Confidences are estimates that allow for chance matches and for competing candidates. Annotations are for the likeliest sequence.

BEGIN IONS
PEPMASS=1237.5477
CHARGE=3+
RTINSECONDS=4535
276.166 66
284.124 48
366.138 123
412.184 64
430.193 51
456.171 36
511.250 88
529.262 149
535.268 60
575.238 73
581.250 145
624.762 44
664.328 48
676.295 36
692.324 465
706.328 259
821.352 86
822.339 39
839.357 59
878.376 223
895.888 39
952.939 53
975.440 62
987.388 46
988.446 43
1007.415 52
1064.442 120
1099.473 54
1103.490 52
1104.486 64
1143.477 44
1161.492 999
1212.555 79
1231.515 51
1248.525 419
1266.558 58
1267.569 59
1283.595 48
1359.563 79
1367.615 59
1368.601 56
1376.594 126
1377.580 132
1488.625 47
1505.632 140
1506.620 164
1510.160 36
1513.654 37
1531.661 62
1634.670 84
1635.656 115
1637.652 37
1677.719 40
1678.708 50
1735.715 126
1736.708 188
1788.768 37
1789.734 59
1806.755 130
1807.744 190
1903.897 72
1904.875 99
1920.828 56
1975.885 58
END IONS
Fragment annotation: y2 276.166 | int(PGE) 284.124 | b4-H2O 412.184 | b4 430.193 | int(PGEGD) 456.171 | b5-H2O 511.250 | b5 529.262 | y4 535.268 | y11^2 581.250 | y12^2 624.762 | a6 664.328 | int(PGEQYT) 676.295 | b6 692.324 | y6 706.328 | y7 821.352 | b14^2 839.357 | y8 878.376 | b9 975.440 | y9 1007.415 | y10 1064.442 | b10 1103.490 | b10 13C 1104.486 | y11-H2O 1143.477 | y11 1161.492 | y12 1248.525 | b11 1266.558 | b11 13C 1267.569 | y13-NH3 1359.563 | b12 1367.615 | y13 1376.594 | y14 1505.632 | b13-NH3 1513.654 | y15 1634.670 | b14 1677.719 | b14 13C 1678.708 | y16 1735.715 | y16 13C 1736.708 | y17-NH3 1789.734 | y17 1806.755 | y17 13C 1807.744
Best candidate: ADDKVYPGEQYTYM[+15.9949]LLATEEQSPGEGDGNC[+57.0215]VTR isolated at M+1, 0.40; else ADDKVYPGEQ[+0.9840]YTYM[+15.9949]LLATEEQSPGEGDGNC[+57.0215]VTR, 0.10
Measured neutral mass: 3709.621 Da (M+1 peak)

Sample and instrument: The sample originates from Homo sapiens. Experimental condition: material: depleted plasma; treatment: adalimumab; clinical group: axial spondyloarthritis, responder. The peptides result from digestion with trypsin. Instrument: Q Exactive HF.